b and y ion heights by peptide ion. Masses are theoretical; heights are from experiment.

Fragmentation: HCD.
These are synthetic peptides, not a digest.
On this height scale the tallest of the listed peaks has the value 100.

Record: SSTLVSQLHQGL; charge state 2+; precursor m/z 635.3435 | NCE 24
```text
132.102 <5%> y1
175.071 <4%> b2
276.119 <16%> b3
317.182 <7%> y3
389.203 <35%> b4
441.246 <3%> y8++
454.241 <19%> y4
488.271 <26%> b5
497.788 <3%> y9++
541.285 <2%> b10++
548.311 <12%> y10++
567.325 <18%> y5
569.796 <4%> b11++
575.304 <3%> b6
591.828 <1%> y11++
695.383 <11%> y6
703.362 <2%> b7
782.416 <100%> y7
816.446 <2%> b8
881.484 <55%> y8
953.505 <3%> b9
994.568 <15%> y9
1095.616 <5%> y10
1138.585 <2%> b11
```

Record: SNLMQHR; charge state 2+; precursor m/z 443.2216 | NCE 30
```text
175.119 <52%> y1
202.082 <99%> b2
286.142 <6%> y4++
312.178 <27%> y2
315.166 <23%> b3
342.684 <18%> y5++
399.706 <6%> y6++
440.236 <70%> y3
571.277 <100%> y4
684.361 <70%> y5
711.324 <1%> b6
798.404 <2%> y6
```

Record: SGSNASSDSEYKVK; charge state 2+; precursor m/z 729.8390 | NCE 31
```text
145.061 <12%> b2
147.113 <19%> y1
232.093 <10%> b3
246.181 <22%> y2
346.136 <9%> b4
374.276 <16%> y3
417.173 <31%> b5
504.205 <5%> b6
521.756 <4%> y9++
537.340 <17%> y4
557.275 <5%> y10++
591.237 <2%> b7
614.296 <18%> y11++
657.812 <22%> y12++
666.382 <5%> y5
686.323 <8%> y13++
706.264 <4%> b8
753.414 <24%> y6
868.441 <22%> y7
922.338 <2%> b10
955.473 <53%> y8
1042.505 <100%> y9
1085.402 <2%> b11
1113.542 <36%> y10
1213.497 <2%> b12
1227.585 <7%> y11
1312.565 <8%> b13
1314.617 <2%> y12
```

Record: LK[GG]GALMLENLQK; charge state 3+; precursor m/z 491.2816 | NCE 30
```text
147.113 <15%> y1
242.648 <1%> b4++
275.171 <15%> y2
356.229 <3%> b2
364.710 <2%> b6++
372.716 <9%> y6++
388.255 <12%> y3
413.251 <2%> b3
421.252 <1%> b7++
438.236 <2%> y7++
484.288 <31%> b4
485.773 <1%> b8++
502.298 <33%> y4
597.372 <100%> b5
631.341 <91%> y5
679.877 <2%> y11++
728.412 <81%> b6
744.425 <89%> y6
841.496 <9%> b7
875.466 <14%> y7
970.539 <2%> b8
1084.582 <2%> b9
```

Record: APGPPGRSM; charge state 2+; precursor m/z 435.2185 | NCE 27
```text
169.097 <14%> b2
226.119 <6%> b3
274.136 <2%> y5++
322.663 <54%> y6++
351.174 <9%> y7++
399.700 <100%> y8++
450.213 <4%> y4
547.266 <48%> y5
644.318 <17%> y6
701.340 <73%> y7
798.393 <4%> y8
```

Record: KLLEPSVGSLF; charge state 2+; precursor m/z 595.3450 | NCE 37
```text
166.086 <100%> y1
242.186 <6%> b2
279.170 <31%> y2
334.703 <2%> b6++
355.270 <11%> b3
366.202 <1%> y3
412.747 <2%> b8++
423.224 <2%> y4
484.313 <36%> b4
522.292 <2%> y5
581.366 <3%> b5
668.398 <31%> b6
706.377 <9%> y7
767.466 <15%> b7
824.488 <20%> b8
911.520 <44%> b9
1024.604 <8%> b10
```

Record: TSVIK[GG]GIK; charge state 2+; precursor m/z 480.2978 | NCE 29
```text
147.113 <27%> y1
189.087 <38%> b2
260.197 <4%> y2
288.155 <12%> b3
317.218 <30%> y3
336.724 <4%> y5++
386.258 <11%> y6++
401.239 <3%> b4
429.774 <7%> y7++
559.356 <60%> y4
643.377 <3%> b5
672.440 <100%> y5
771.509 <81%> y6
813.483 <2%> b7
858.541 <32%> y7
```

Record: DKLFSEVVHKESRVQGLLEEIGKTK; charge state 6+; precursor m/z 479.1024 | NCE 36
```text
147.113 <16%> y1
217.142 <7%> y4++
244.129 <38%> b2
248.160 <35%> y2
273.684 <24%> y5++
296.160 <4%> b5++
357.213 <45%> b3
376.255 <7%> y3
402.727 <6%> y7++
433.277 <100%> y4
459.269 <10%> y8++
504.282 <24%> b4
519.970 <2%> y14+++
528.280 <2%> b9++
546.361 <35%> y5
562.984 <1%> y15+++
591.314 <4%> b5
592.327 <5%> b10++
605.683 <5%> y16+++
613.995 <3%> b16+++
651.369 <12%> y17+++
675.404 <21%> y6
684.392 <4%> y18+++
689.385 <5%> b18+++
717.415 <3%> y19+++
720.356 <3%> b6
760.429 <2%> y20+++
779.452 <2%> y14++
789.439 <2%> y21+++
804.446 <15%> y7
838.462 <1%> y22+++
843.973 <3%> y15++
908.020 <3%> y16++
917.530 <2%> y8
920.489 <2%> b16++
976.550 <1%> y17++
977.031 <3%> b17++
```

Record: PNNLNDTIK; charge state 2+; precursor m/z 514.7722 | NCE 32
```text
147.113 <40%> y1
212.103 <63%> b2
260.197 <12%> y2
326.146 <27%> b3
361.245 <21%> y3
439.230 <9%> b4
476.271 <13%> y4
590.314 <45%> y5
668.300 <11%> b6
703.398 <30%> y6
769.348 <5%> b7
817.441 <64%> y7
882.432 <3%> b8
931.484 <100%> y8
```

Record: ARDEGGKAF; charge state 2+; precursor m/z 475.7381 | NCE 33
```text
166.086 <52%> y1
228.146 <3%> b2
237.123 <26%> y2
343.172 <8%> b3
357.680 <13%> b7++
393.199 <100%> b8++
472.215 <13%> b4
529.237 <16%> b5
586.258 <92%> b6
714.353 <77%> b7
785.390 <9%> b8
```

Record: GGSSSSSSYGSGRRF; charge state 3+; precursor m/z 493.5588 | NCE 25
```text
115.050 <6%> b2
202.082 <9%> b3
289.114 <3%> b4
376.146 <2%> b5
421.717 <2%> y7++
465.233 <9%> y8++
508.749 <28%> y9++
552.265 <65%> y10++
595.781 <100%> y11++
639.297 <58%> y12++
682.813 <23%> y13++
```